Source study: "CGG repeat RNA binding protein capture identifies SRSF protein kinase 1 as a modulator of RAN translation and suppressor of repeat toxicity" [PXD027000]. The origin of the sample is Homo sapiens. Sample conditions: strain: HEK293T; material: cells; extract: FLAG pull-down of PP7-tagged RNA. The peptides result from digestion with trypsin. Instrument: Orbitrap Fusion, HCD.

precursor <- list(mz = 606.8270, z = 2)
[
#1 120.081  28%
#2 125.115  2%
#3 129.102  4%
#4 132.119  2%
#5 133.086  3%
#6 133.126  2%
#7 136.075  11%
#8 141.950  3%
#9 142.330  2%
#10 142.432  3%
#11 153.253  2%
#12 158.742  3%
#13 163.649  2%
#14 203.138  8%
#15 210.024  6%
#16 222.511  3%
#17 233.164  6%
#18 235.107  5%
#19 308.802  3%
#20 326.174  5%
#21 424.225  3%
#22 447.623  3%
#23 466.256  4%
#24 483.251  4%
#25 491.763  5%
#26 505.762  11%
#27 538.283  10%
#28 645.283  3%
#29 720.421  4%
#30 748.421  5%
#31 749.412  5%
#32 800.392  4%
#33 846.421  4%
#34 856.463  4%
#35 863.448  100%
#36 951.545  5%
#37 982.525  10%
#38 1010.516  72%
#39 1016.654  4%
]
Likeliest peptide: GGFNR(+6.02)PLDFIA
Confidence: 0.99
Chemical formula: C50[13C]6H83N15O15
Calculated monoisotopic mass: 1211.6394 Da
Explained intensity: 73%
Source protein: U4/U6.U5 small nuclear ribonucleoprotein 27 kDa protein (SNRNP27, Q8WVK2)
Order not fixed by the main ion series: G1-F3, N4-R5, P6-L7, I10-A11
Peak identities: 203.138 (y2), 951.545 (y8), 538.283 (b5), 748.421 (b7), 863.448 (b8), 1010.516 (b9), 505.762 (b9++), 846.421 (b8-NH3), 720.421 (a7), 982.525 (a9), 326.174 (internal-PLD), 120.081 (immonium F)